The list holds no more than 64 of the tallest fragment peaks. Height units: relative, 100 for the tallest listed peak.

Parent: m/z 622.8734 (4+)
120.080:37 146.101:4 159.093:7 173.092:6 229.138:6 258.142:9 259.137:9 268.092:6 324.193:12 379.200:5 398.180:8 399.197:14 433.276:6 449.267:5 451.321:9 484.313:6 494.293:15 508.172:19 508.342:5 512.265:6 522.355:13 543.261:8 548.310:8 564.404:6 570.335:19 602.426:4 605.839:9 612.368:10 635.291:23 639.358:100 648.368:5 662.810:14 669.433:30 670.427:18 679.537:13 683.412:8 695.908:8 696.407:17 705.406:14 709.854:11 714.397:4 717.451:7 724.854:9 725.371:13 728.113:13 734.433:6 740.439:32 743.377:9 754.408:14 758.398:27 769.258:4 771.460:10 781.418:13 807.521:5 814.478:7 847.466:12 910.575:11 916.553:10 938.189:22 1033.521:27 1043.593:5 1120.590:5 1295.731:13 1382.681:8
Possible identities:
#1 [+304.2071]-QHLPLSDLSLAVQLFAK[+304.2071] (99%)
Error: -2.6 ppm
Share of listed intensity explained: 38%
Bond coverage: 10 of 16
From protein: Transformation/transcription domain-associated protein (TRRAP, Q9Y4A5)
Residues: 388-404
Protein's organism: Homo sapiens
Precursor neutral mass: 2487.464 Da
Explained peaks:
120.08 Imm-F
433.28 b1
451.32 y1
522.36 y2
548.31 b7^2+
570.34 b2
639.36 b9-H2O^2+
648.37 b9^2+
669.43 y3
683.41 b3
695.91 b10-H2O^2+
696.41 b10-NH3^2+
740.44 b11^2+
910.58 y5
1295.73 b9

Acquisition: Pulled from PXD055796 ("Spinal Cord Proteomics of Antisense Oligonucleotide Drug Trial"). The origin of the sample is Homo sapiens. Recorded for this sample: run type: fraction series; material: spinal cord tissue; extract: high-pH reversed-phase peptide fraction; fraction: 43. Protease: trypsin. The measurements used Orbitrap Astral as the mass spectrometer and HCD for fragmentation.